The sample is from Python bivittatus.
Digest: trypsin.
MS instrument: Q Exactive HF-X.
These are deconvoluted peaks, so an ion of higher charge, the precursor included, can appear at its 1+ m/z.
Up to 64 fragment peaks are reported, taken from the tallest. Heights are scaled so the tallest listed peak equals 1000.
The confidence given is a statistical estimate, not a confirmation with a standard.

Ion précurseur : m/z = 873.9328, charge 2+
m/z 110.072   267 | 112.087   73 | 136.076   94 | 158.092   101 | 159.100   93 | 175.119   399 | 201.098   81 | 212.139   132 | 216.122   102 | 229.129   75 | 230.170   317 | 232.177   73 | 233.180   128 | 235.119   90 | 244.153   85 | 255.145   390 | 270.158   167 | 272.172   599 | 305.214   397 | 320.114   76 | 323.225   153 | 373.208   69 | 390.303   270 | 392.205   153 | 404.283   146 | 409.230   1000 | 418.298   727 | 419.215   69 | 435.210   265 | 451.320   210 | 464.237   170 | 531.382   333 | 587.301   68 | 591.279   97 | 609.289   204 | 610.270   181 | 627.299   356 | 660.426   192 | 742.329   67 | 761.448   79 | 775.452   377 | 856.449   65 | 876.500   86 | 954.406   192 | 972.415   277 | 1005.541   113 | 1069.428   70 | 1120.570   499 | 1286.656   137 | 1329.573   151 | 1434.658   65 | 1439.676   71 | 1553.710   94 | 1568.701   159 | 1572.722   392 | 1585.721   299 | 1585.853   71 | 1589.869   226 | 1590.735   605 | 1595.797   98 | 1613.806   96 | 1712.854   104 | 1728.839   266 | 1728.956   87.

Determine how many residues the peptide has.
Length: 11 residues.

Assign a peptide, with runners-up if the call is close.
[TMTpro]-LIEDTEDW[Dioxidation]HPR
Est. probability: 90%

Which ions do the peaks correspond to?
110.072 immonium H; 112.087 immonium R-NH3; 158.092 y1-NH3; 175.119 y1; 235.119 int. HP; 255.145 y2-NH3; 272.172 y2; 305.214 tag ion; 390.303 a1; 392.205 y3-NH3; 409.230 y3; 418.298 b1; 531.382 b2; 609.289 y4-H2O; 610.270 y4-NH3; 627.299 y4; 660.426 b3; 742.329 y5; 775.452 b4; 876.500 b5; 954.406 y7-H2O; 972.415 y7; 1005.541 b6; 1069.428 y8-H2O; 1120.570 b7; 1329.573 y10

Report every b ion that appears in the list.
b1, b2, b3, b4, b5, b6 and b7.

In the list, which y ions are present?
y1, y2, y3, y4, y5, y7 and y10.

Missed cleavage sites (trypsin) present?
Missed sites: 0.

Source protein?
PDZ and LIM domain protein 5 isoform X1 (PDLIM5, A0A9F5IT30), residues 267 to 277.